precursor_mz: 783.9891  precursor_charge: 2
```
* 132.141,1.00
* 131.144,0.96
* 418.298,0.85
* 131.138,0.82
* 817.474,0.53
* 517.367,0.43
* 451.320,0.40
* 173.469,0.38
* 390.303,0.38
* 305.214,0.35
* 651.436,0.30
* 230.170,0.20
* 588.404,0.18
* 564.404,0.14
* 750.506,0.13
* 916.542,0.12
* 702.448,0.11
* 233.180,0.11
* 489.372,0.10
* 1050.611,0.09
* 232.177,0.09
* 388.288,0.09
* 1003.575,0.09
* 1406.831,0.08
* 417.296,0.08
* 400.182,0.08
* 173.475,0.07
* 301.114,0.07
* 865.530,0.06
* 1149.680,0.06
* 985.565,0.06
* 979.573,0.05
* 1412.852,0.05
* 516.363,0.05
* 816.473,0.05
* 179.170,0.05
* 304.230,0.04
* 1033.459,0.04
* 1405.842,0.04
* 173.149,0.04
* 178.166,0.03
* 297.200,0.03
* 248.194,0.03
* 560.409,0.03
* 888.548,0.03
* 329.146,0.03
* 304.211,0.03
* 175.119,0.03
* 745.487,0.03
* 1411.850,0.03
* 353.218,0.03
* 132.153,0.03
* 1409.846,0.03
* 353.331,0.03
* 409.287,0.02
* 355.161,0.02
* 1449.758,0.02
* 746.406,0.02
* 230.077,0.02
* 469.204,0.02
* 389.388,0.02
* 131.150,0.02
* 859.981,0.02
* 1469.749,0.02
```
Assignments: y1 = 451.32; y2 = 564.40; y3 = 651.44; y4 = 750.51; y5 = 865.53; y6 = 979.57; y7 = 1050.61; y8 = 1149.68; b1 = 418.30; b2 = 517.37; b3 = 588.40; b4 = 702.45; b5 = 817.47; b6 = 916.54; b7 = 1003.58; b7-H2O = 985.57; a1 = 390.30; a2 = 489.37; a3 = 560.41; a6 = 888.55; internal-ND = 230.08; internal-AND = 301.11; internal-NDV = 329.15; internal-VAND = 400.18; cleaved tag = 305.21
Assignment: [+304.2054]-LVANDVSLK[+304.2054] - near certain
Modified residues: an iTRAQ 8-plex tag on the N-terminus and an iTRAQ 8-plex tag on K9; Formula: C56[13C]14H123N17[15N]2O20; Intensity explained: 50%; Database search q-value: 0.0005; Protein: Histidine biosynthesis trifunctional protein (HIS4, P00815); Protein's organism: Saccharomyces cerevisiae; Precursor neutral mass: 1565.964 Da; Residues the ladder does not order: none

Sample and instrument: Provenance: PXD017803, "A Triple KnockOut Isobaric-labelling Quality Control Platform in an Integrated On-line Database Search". Species of origin: Saccharomyces cerevisiae. The study presents a quality control platform for isobaric-tag (TMTpro) quantification built on a Triple Knock-Out yeast digest standard, in which knockout channels reveal ratio compression from ion interference. Labelled standard digests are acquired with different acquisition methods to compare interference and instrument performance. Digestion: trypsin. The experiment used HCD for fragmentation.